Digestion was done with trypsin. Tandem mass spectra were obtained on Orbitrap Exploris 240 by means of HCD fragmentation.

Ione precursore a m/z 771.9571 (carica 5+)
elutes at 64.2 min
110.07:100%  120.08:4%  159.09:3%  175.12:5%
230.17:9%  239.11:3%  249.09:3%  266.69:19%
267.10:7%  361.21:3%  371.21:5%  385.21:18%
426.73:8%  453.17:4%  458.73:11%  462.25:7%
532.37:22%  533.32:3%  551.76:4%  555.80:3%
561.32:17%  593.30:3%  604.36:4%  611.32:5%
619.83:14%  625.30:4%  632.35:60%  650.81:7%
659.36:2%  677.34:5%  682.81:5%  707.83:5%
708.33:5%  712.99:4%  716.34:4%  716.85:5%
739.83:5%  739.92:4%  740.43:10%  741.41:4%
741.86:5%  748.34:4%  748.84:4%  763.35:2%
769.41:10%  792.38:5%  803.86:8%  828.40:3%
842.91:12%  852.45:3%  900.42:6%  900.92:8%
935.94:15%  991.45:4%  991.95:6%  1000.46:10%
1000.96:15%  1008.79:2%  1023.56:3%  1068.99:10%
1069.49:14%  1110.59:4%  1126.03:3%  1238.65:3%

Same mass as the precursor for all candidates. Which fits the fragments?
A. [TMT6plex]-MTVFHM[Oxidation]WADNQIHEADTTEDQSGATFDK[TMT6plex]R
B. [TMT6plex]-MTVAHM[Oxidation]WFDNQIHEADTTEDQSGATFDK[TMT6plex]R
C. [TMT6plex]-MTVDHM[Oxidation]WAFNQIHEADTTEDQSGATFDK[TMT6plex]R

B

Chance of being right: 99%
Peak assignments: 110.07: H immonium, 632.35: b4, 532.37: y2, 266.69: y2²⁺, 385.21: b5²⁺, 561.32: b3, 1000.96: y16²⁺ 13C, 935.94: y15²⁺, 619.83: y9²⁺, 1069.49: y17²⁺ 13C, 842.91: y13²⁺, 458.73: b6²⁺, 769.41: b5, 1000.46: y16²⁺, 1068.99: y17²⁺, 230.17: tag ion, 900.92: y14²⁺ 13C, 803.86: b11²⁺, 462.25: b2, 267.10: internal HE, 991.95: y16-NH3²⁺, 900.42: y14²⁺, 682.81: b9²⁺, 611.32: y9-NH3²⁺, 739.83: b10²⁺, 175.12: y1, 677.34: y10²⁺, 792.38: y12²⁺, 741.86: y11²⁺, 991.45: y16-H2O²⁺, 120.08: F immonium, 741.41: a5, 551.76: b7²⁺, 453.17: internal HEAD, 1110.59: y8, 712.99: y17³⁺, 604.36: a4, 625.30: b8²⁺, 533.32: a3, 239.11: internal HE-CO, 361.21: b1, 555.80: y8²⁺, 1238.65: y9, 159.09: W immonium, 1023.56: y7, 249.09: internal HE-H2O, 852.45: b6-CH4SO